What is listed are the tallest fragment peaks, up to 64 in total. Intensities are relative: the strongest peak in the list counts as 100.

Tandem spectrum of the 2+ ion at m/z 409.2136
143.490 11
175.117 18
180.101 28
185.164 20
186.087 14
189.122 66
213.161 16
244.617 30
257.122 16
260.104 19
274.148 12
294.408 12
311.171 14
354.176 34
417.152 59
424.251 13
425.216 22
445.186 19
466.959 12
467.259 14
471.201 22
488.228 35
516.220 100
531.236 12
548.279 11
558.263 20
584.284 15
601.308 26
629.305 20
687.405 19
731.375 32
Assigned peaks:
y2: 189.122
b3: 186.087
b4: 257.122
b5: 417.152
b6: 516.220
b7: 629.305
a6: 488.228
a7: 601.308
Rank 1: AGGAC(cam)VLVA
Estimated confidence: very likely
Modifications: carbamidomethylation on C5
Precursor mass error: -4.6 ppm
Intensity explained: 44%
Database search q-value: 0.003
Organism: Caenorhabditis elegans
Measured neutral mass: 816.413 Da

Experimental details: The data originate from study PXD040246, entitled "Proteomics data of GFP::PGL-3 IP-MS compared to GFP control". The sample derives from Caenorhabditis elegans. Conditions of this sample: material: embryos; treatment: heat stress (26 °C); extract: GFP-Trap immunoprecipitation. Enzymatic digestion was performed using trypsin. Tandem mass spectra were obtained on Orbitrap Exploris 480 by means of HCD fragmentation.